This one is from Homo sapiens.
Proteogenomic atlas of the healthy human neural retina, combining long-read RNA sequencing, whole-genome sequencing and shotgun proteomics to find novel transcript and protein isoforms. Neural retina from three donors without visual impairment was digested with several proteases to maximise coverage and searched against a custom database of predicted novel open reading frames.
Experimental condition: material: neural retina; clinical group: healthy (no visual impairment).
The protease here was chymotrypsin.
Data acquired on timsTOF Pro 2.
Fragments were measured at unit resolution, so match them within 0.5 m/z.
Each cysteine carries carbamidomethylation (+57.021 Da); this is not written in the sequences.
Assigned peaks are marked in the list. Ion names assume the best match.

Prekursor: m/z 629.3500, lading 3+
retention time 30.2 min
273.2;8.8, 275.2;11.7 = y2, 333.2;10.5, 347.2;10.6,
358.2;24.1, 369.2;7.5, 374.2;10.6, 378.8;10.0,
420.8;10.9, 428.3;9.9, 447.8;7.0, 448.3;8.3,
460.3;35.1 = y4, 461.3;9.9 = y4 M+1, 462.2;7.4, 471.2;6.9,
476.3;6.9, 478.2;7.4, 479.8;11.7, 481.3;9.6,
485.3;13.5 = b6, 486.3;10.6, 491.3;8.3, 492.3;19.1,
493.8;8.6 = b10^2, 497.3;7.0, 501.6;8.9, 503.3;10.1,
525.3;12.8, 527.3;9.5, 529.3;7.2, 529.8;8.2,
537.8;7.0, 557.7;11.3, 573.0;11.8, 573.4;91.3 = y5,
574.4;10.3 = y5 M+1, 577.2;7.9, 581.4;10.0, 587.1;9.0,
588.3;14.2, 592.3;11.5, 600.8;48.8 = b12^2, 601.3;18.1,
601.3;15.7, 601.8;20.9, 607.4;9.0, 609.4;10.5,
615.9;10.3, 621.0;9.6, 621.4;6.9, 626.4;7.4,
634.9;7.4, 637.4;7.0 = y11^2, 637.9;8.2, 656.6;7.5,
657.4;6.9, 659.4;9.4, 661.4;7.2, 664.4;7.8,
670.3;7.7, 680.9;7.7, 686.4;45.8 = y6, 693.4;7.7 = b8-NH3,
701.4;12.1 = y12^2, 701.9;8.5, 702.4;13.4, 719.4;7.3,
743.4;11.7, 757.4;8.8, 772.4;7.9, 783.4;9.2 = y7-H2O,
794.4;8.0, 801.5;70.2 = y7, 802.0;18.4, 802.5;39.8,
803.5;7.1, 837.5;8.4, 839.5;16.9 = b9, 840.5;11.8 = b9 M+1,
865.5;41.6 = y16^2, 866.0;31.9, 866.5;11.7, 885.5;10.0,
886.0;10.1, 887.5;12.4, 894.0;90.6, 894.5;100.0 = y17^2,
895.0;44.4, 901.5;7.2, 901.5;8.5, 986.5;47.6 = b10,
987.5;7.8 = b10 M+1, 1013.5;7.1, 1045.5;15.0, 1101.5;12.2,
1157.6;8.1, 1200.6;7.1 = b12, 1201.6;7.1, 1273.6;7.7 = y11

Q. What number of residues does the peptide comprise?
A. Residues: 18.

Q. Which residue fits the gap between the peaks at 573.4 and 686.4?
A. The spacing of 113.0 matches leucine or isoleucine (L/I), whose residue mass is 113.1.

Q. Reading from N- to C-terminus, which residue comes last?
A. That is glutamine (Q).

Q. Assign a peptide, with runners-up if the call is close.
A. VGGASLKPEFVDIINAKQ
Confidence: almost certain

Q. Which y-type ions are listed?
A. y2, y4, y5, y6, y7, y11, y12, y16 and y17.

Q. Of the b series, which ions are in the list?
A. b6, b9, b10 and b12.

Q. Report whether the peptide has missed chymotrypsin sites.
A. It contains 2, located after L6 and F10.